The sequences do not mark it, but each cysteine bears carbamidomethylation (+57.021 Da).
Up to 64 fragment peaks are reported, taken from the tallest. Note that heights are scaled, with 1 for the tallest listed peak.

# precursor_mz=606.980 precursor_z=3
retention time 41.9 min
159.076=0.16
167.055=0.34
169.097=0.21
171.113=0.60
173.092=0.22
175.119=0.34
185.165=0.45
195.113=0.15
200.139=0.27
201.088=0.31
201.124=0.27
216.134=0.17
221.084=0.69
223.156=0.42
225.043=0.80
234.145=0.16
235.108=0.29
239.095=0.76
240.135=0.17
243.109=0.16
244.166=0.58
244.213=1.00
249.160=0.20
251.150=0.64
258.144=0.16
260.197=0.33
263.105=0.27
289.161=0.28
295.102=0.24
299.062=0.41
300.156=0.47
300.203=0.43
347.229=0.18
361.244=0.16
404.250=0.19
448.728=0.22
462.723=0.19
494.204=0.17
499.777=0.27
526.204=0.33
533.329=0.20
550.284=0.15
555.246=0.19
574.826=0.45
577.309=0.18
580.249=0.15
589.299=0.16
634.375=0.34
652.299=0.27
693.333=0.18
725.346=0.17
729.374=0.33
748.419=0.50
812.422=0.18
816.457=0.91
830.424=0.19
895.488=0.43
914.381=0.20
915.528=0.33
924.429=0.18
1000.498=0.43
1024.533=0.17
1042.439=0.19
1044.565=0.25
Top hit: HLSKEEAEFNTTATLK (prob. 0.99)
Calculated mass: 1817.9159 Da
Share of listed intensity explained: 19%
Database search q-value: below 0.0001
Organism: Entamoeba histolytica
Order not fixed by the main ion series: H1-L2, S3-A7, T12-A13, L15-K16
What each peak is: 251.15 is b2, 748.42 is y7, 895.49 is y8, 223.16 is a2, 634.38 is y6, 260.20 is y2, 289.16 is b5-H2O²⁺, 533.33 is y5, 462.72 is b8²⁺, 577.31 is b5-H2O, 1024.53 is y9, 361.24 is y3
Looks chimeric with: VAEVGGANVSIAK/2 at m/z 607.84, with 171.11 is b2, 300.16 is b3, 816.46 is y9, 915.53 is y10, 1044.57 is y11

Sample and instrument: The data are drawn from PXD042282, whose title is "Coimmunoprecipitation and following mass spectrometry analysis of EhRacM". Sample organism: Entamoeba histolytica HM-1:IMSS. The sample: strain: HM-1:IMSS; material: trophozoites; genotype: empty vector (pEhEx-HA mock); treatment: DSP crosslinking; medium: BIS medium; extract: anti-HA co-immunoprecipitation eluate. The digest was prepared with trypsin. Mass spectrometer used: Orbitrap Fusion Lumos.